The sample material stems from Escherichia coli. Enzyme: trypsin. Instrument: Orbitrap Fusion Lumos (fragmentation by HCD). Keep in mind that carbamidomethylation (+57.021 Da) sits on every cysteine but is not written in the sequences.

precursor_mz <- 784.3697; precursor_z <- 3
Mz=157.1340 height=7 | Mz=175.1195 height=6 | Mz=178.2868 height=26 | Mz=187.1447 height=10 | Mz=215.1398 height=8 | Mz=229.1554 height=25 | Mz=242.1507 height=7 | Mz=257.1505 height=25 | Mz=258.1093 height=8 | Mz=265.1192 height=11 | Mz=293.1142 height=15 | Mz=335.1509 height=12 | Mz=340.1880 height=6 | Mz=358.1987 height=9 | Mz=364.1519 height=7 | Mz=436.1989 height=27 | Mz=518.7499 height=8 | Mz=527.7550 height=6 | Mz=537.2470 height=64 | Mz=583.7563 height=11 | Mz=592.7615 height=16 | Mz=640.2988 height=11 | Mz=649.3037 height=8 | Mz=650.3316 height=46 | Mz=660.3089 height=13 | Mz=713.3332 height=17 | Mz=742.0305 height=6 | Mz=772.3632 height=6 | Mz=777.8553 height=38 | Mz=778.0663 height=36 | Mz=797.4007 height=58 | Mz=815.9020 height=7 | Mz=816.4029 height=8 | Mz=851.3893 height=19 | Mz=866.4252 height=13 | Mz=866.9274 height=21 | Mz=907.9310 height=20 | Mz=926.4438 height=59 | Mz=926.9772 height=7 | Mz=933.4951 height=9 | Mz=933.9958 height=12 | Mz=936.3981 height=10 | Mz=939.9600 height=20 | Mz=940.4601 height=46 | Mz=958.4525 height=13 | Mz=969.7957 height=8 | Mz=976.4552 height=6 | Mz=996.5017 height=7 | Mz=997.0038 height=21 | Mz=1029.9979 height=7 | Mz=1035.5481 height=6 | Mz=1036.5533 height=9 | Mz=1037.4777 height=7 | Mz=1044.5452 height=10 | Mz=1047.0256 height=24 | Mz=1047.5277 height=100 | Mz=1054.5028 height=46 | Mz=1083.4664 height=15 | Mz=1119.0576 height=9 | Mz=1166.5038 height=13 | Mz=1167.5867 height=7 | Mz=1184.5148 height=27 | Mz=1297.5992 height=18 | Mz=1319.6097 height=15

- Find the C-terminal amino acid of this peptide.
  Arginine, R.

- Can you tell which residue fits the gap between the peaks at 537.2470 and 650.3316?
  The match is leucine or isoleucine (L/I): gap 113.0846, residue mass 113.0841.

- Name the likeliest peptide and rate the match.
  YEAAKDEEFTLQEFLTTCR
Conf.: 0.99
Could also be: -

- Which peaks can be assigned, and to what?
  y1 175.1195
int TL-28 187.1447
int TL 215.1398
int LQ 242.1507
int QE 258.1093
a2 265.1192
b2 293.1142
y2 335.1509
b3 364.1519
y3 436.1989
y8-18^2+ 518.7499
y8^2+ 527.7550
y4 537.2470
b10-18^2+ 583.7563
b10^2+ 592.7615
b11-18^2+ 640.2988
b11^2+ 649.3037
y5 650.3316
b12^2+ 713.3332
b13^2+ 777.8553
y6 797.4007
b14^2+ 851.3893
b15^2+ 907.9310
y7 926.4438
b8 936.3981
b16^2+ 958.4525
y17^2+ 1029.9979
y8-17 1037.4777
y8 1054.5028
b9 1083.4664
b10-18 1166.5038
y9 1167.5867
b10 1184.5148
b11 1297.5992

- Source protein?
  Serine/threonine kinase YeaG (yeaG, P0ACY5), residues 11 to 29.

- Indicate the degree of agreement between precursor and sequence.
  The m/z calculates to 784.3669, so the error is +3.6 ppm.

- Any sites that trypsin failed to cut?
  n = 1; after K5.

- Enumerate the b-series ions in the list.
  b2, b3, b8, b9, b10, b11, b12, b13, b14, b15 and b16.